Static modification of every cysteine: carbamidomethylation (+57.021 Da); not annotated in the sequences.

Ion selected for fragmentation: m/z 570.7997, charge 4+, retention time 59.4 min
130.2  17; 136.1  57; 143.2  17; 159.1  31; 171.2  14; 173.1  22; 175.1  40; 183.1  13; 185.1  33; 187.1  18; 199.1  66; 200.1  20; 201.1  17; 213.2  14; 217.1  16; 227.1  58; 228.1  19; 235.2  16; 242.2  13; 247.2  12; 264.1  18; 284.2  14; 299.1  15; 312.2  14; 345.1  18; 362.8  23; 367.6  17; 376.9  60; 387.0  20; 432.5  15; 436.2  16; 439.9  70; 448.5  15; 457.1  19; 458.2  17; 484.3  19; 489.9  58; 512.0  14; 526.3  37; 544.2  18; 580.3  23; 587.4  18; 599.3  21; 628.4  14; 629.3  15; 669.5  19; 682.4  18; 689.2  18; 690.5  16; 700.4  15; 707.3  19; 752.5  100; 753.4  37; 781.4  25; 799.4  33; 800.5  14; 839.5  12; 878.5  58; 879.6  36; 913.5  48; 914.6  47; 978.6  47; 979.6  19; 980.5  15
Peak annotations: 175.1: y1, 312.2: y2, 213.2: y3++, 526.3: y4, 752.5: y6, 376.9: y6++, 978.6: y8, 489.9: y8++, 171.2: b2, 299.1: b3, 436.2: b4, 599.3: b5, 799.4: b7, 682.4: b6-H2O, 781.4: b7-H2O, 143.2: a2, 457.1: b8++ or y11+++, 700.4: b6 or b12++, 136.1: imm(Y), 753.4: y6 13C, 800.5: b7 13C, 979.6: y8 13C
ID: AVQHYTVLQYVPEPETLHR
Chance of being right: 99%
Monoisotopic mass: 2279.1699 Da; Cleavages seen: 11 of 18; Source protein: asparagine synthase (glutamine-hydrolyzing) (asnB, A0R058); Organism: Mycolicibacterium smegmatis; Observed mass: 2279.170 Da; Order not fixed by the main ion series: A1-V2, T6-V7, L8-V11, P12-E13, P14-E15

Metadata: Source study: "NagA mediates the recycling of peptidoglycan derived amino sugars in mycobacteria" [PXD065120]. Taxon: Mycolicibacterium smegmatis. Sample conditions: material: whole cells; medium: Middlebrook 7H9; time: mid-exponential phase (OD600 0.8); genotype: wild type. Proteolytic enzyme: trypsin. Recorded on Orbitrap Fusion. The fragment scans are low resolution (about ±0.5 m/z).